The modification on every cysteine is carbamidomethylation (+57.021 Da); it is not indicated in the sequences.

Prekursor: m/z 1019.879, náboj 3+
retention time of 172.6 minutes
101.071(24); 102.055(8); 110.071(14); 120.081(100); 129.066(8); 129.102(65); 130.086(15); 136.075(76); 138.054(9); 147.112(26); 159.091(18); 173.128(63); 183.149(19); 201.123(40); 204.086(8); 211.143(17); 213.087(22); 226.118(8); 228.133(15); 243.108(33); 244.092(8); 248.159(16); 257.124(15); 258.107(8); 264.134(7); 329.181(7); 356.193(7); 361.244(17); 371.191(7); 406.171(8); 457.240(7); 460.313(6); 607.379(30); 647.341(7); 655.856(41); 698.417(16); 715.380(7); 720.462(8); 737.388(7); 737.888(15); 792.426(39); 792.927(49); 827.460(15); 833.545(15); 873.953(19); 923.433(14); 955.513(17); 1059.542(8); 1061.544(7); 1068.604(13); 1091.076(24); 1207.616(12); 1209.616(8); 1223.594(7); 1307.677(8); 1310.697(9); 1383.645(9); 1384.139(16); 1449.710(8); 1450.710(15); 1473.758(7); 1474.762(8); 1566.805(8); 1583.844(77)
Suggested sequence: TVQQKLEQLNQYPDFNNYLIFVLTK isolated at M+1
Match probability: 90%
Close rivals: -
Elemental formula: C142H218N34O41; Calculated monoisotopic mass: 3055.6019 Da; Source protein: Transportin-1 (TNPO1, Q92973); Species: Homo sapiens; Observed mass: 3056.615 Da (M+1 peak); Order taken from the database: T1-V2, K5-L6, N10-Q11, P13-Y18
Assigned peaks:
mz,ion
101.071,immonium Q
102.055,immonium E
120.081,immonium F
129.102,y1-18
130.086,y1-17
136.075,immonium Y
147.112,y1
173.128,a2
201.123,b2
213.087,internal-PD
228.133,internal-VQ
243.108,internal-NQ
248.159,y2
257.124,internal-QQ
258.107,internal-EQ
329.181,b3
356.193,internal-VQQ
361.244,y3
371.191,internal-LEQ
406.171,internal-NQY
457.240,b4
460.313,y4
607.379,y5
647.341,b11-17^2
655.856,b11^2
698.417,b6
720.462,y6
737.388,b12^2
737.888,b12^2 M+1
792.426,y13^2
792.927,y13^2 M+1
827.460,b7
833.545,y7
873.953,y14^2
955.513,b8
1068.604,b9
1310.697,b11
1473.758,b12
1474.762,b12 M+1
1566.805,y13-17
1583.844,y13

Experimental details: Sample: Homo sapiens. Digestion protease: trypsin. These are HCD spectra.